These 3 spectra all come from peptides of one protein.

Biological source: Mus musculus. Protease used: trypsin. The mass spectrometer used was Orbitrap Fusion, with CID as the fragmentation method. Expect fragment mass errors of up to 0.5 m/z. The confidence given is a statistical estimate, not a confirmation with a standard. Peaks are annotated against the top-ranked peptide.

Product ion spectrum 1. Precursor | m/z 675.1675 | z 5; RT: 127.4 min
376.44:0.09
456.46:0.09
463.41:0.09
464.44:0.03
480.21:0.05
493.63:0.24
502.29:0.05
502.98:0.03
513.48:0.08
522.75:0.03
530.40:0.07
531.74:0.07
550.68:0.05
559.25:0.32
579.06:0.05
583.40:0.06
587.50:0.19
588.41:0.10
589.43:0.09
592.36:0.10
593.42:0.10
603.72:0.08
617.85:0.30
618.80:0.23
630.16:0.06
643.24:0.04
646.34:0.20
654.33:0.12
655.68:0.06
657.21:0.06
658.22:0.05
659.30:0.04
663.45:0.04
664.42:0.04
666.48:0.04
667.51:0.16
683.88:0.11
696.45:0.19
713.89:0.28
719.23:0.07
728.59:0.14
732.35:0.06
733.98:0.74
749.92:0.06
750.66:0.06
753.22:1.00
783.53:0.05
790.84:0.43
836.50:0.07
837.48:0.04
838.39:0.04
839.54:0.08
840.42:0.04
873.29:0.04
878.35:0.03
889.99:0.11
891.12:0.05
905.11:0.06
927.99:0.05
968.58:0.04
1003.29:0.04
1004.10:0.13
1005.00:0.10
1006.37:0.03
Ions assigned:
m/z 376.44: y(1)
m/z 463.41: y(2)
m/z 592.36: y(3)
m/z 617.85: y(7)++
m/z 733.98: y(16)+++
m/z 753.22: y(17)+++
m/z 790.84: y(18)+++
m/z 559.25: b(10)++
m/z 587.50: b(11)++
m/z 968.58: b(18)++
m/z 646.34: b(18)+++
m/z 1004.10: b(19)++
m/z 889.99: b(23)+++
m/z 464.44: y(2) isotope
Candidate sequences:
#1 RLAAEDVTFIGPDTHAIQAMGDK(tmt)IESK(tmt) - 0.99

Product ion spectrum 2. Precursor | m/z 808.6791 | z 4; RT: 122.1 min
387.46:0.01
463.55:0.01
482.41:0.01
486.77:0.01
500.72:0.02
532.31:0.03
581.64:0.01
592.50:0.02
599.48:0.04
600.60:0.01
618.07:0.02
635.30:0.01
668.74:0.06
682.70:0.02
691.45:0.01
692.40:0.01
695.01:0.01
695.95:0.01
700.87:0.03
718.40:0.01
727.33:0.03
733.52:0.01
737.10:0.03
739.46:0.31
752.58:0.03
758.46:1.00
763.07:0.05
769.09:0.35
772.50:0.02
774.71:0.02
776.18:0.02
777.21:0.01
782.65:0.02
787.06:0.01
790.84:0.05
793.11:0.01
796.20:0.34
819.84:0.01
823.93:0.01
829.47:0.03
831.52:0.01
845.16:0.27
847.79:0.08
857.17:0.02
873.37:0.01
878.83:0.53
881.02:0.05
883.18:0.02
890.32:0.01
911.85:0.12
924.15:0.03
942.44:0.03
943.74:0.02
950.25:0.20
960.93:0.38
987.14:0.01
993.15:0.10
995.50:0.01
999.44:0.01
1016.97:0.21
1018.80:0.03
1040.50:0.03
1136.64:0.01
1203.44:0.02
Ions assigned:
m/z 592.50: y(3)
m/z 532.31: y(5)++
m/z 727.33: y(9)++
m/z 739.46: y(16)+++
m/z 758.46: y(17)+++
m/z 796.20: y(18)+++
m/z 845.16: y(19)+++
m/z 878.83: y(20)+++
m/z 911.85: y(21)+++
m/z 950.25: y(22)+++
m/z 1016.97: y(24)+++
m/z 599.48: b(6)
m/z 847.79: b(8)
m/z 960.93: b(9)
m/z 993.15: y(23)+++ or y(14)-H2O++
m/z 600.60: b(6) isotope
Candidate sequences:
#1 LAAEDVTFIGPDTHAIQAM(ox)GDK(tmt)IESK(tmt) - 0.99

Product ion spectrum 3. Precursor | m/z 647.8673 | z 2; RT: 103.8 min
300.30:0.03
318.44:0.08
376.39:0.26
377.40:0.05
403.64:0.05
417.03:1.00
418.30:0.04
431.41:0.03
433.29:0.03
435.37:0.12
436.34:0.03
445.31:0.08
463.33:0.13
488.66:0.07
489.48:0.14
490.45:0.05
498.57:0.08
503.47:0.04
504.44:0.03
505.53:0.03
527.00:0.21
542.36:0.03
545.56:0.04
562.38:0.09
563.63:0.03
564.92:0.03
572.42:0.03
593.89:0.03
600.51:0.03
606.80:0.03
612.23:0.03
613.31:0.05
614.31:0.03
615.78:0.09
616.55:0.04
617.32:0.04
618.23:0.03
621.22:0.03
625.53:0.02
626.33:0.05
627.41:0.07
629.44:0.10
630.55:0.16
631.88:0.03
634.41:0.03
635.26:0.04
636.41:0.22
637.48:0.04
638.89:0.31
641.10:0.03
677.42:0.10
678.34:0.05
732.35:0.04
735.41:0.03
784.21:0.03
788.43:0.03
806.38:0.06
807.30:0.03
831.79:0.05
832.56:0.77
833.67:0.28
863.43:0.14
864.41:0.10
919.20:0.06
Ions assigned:
m/z 376.39: y(1)
m/z 489.48: y(2)
m/z 636.41: y(3)
m/z 735.41: y(4)
m/z 832.56: y(5)
m/z 417.03: y(5)++
m/z 527.00: y(7)++
m/z 300.30: b(3)
m/z 463.33: b(4)
m/z 806.38: b(7)
m/z 445.31: b(4)-H2O
m/z 542.36: b(5)-H2O
m/z 788.43: b(7)-H2O
m/z 638.89: p-H2O++
m/z 377.40: y(1) isotope
m/z 490.45: y(2) isotope
m/z 637.48: y(3) isotope
m/z 807.30: b(7) isotope
m/z 833.67: y(5) isotope
Candidate sequences:
#1 EIGYPVM(ox)IK(tmt) - 0.99

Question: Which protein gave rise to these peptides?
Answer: Propionyl-CoA carboxylase alpha chain, mitochondrial (Pcca, Q91ZA3).

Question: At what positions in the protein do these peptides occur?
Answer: RLAAEDVTFIGPDTHAIQAMGDKIESK (151-177), LAAEDVTFIGPDTHAIQAMGDKIESK (152-177), EIGYPVMIK (207-215).

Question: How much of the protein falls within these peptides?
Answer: 36 out of 724 residues (5%).